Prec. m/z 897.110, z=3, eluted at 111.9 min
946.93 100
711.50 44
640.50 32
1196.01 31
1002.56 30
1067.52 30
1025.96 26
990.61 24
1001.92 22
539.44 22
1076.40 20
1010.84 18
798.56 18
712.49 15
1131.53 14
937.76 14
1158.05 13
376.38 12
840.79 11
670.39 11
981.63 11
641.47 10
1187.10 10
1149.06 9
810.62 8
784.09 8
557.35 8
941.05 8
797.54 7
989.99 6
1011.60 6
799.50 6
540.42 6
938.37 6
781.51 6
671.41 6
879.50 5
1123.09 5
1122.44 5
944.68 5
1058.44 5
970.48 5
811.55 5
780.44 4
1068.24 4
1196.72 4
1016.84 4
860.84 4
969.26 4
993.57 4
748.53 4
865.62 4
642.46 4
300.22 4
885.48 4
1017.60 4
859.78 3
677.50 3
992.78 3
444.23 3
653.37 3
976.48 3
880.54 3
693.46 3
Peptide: IWEQIQPDLHTNDEC[Carbamidomethyl]VATYK[TMT6plex]
P(correct): 99%
Chemical formula: C116[13C]4H182N29[15N]O38S | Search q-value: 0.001 | Source protein: Aminoacyl tRNA synthase complex-interacting multifunctional protein 1 (AIMP1, Q12904) | Position in protein: 270-289 | Organism: Homo sapiens
Matched peaks: y1 +K[TMT6plex] (376.38), y2 +Y (539.44), y3 +T (640.50), y4 +A (711.50), y5 +V (810.62), y11^2 (784.09), y12^2 +L (840.79), y14^2 +PD (946.93), y15^2 +Q (1010.84), y17^2 +QI (1131.53), y18^2 +E (1196.01), b2 +IW (300.22), b4 +EQ (557.35), b5 +I (670.39), b6 +Q (798.56), b16^2 (989.99), b17^2 +A (1025.96), b18^2 +T (1076.40), y4-H2O (693.46), y8-H2O (1196.72), y14-H2O^2 (937.76), b6-H2O (780.44), b6-NH3 (781.51), b8-NH3 (993.57), y3 iso1 (641.47), b5 iso1 (671.41), y4 iso1 (712.49), b6 iso1 (799.50), y5 iso1 (811.55)

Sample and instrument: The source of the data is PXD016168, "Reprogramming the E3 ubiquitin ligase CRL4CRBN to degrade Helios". Derived from Homo sapiens. Digestion: trypsin. Tandem mass spectra were obtained on Orbitrap Fusion Lumos by means of CID fragmentation. Fragment masses are of low resolution, good to about 0.5 m/z.